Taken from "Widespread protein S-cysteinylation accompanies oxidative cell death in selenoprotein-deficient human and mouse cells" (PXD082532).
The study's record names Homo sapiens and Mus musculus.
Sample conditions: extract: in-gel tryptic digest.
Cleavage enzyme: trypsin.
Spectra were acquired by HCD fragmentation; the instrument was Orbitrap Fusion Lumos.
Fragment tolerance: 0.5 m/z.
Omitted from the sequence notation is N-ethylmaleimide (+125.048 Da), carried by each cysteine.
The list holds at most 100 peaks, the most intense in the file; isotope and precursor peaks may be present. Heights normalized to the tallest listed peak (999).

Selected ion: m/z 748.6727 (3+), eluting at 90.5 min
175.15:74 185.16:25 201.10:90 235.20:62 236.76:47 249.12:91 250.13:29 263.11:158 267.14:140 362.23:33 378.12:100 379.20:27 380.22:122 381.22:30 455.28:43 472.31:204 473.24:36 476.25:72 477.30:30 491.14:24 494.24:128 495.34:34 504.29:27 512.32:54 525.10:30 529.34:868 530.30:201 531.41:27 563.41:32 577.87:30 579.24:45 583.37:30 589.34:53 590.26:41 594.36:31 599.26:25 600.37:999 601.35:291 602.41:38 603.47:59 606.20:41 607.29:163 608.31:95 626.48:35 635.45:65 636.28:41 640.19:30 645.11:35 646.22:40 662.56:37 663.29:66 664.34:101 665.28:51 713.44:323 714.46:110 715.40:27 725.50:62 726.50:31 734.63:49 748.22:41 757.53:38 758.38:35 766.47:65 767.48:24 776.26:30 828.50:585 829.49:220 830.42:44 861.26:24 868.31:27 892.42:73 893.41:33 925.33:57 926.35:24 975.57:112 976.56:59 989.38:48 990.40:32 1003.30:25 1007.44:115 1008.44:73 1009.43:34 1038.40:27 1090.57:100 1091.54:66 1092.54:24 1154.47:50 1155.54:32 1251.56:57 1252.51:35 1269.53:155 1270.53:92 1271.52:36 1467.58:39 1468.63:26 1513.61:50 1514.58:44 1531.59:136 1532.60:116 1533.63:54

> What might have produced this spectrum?
EHINLGCDM(ox)DFDIAGPSIR (99%)

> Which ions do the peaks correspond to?
175.15: y(1); 249.12: b(2)-H2O; 267.14: b(2); 362.23: b(3)-H2O; 380.22: b(3); 381.22: b(3) 13C; 455.28: y(4)-NH3; 472.31: y(4); 473.24: y(4) 13C; 476.25: b(4)-H2O; 494.24: b(4); 495.34: b(4) 13C; 512.32: y(5)-NH3; 529.34: y(5); 530.30: y(5) 13C; 577.87: b(9)++; 583.37: y(6)-NH3; 589.34: b(5)-H2O; 600.37: y(6); 601.35: y(6) 13C; 607.29: b(5); 635.45: b(10)++; 664.34: b(6); 665.28: b(6) 13C; 713.44: y(7); 714.46: y(7) 13C; 766.47: b(12)++; 828.50: y(8); 829.49: y(8) 13C; 892.42: b(7); 893.41: b(7) 13C; 975.57: y(9); 976.56: y(9) 13C; 1007.44: b(8); 1008.44: b(8) 13C; 1090.57: y(10); 1091.54: y(10) 13C; 1154.47: b(9); 1155.54: b(9) 13C; 1269.53: b(10); 1270.53: b(10) 13C; 1513.61: b(12)-H2O; 1531.59: b(12); 1532.60: b(12) 13C

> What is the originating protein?
Non-selective voltage-gated ion channel VDAC1 (VDAC1, P21796, Homo sapiens), residues 121 to 139.